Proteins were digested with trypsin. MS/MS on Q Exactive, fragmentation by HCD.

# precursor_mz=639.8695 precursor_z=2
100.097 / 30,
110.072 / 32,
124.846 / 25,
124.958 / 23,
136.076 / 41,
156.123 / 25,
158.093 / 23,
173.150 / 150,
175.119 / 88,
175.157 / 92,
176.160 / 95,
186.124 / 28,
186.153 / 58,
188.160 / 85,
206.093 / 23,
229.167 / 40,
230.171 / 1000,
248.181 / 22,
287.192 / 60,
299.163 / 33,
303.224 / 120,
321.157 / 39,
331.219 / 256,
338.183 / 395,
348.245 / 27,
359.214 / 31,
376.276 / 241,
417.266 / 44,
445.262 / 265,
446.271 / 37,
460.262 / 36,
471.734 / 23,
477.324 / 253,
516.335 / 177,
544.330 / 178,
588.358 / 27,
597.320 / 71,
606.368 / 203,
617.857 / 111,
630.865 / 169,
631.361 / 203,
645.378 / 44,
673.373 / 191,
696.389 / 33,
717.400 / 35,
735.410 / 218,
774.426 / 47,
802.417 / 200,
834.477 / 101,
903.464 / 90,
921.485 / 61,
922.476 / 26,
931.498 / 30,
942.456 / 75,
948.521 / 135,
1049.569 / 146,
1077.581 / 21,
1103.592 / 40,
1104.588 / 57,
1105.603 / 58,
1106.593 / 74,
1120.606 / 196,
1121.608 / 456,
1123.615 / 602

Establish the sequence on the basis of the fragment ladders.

The precursor, m/z 639.8695 with charge state 2+, has neutral mass 1277.724 Da.

y ions in order from the C-terminus, measured from water plus a proton (19.018):
y1 376.276: +357.258 = K(+229.16)
y2 477.324: +101.048 = T
y3 606.368: +129.044 = E
y4 735.410: +129.042 = E
y5 834.477: +99.067 = V
y6 948.521: +114.044 = N
Step from the final y ion to the whole peptide (MH+): 330.21 = T with the terminal +229.16

b ladder, starting at 1.007 for a proton, read from the N-terminus:
b1 331.219: +330.212 = T with the terminal +229.16
b2 445.262: +114.043 = N
b3 544.330: +99.068 = V
b4 673.373: +129.043 = E
b5 802.417: +129.044 = E
b6 903.464: +101.047 = T
What is left from the last b ion to MH+ less water: 357.26 = K(+229.16)

The matching sequence is [TMT6plex]-TNVEETK[TMT6plex], which has a calculated mass of 1277.723 Da.

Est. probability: 0.99
Assigned peaks:
- 230.17: whole tag
- 303.22: a1
- 331.22: b1
- 376.28: y1
- 417.27: a2
- 445.26: b2
- 477.32: y2
- 516.34: a3
- 544.33: b3
- 588.36: y3-18
- 606.37: y3
- 630.87: p-18(2+)
- 631.36: p-17(2+)
- 645.38: a4
- 673.37: b4
- 717.40: y4-18
- 735.41: y4
- 774.43: a5
- 802.42: b5
- 834.48: y5
- 903.46: b6
- 931.50: y6-17
- 948.52: y6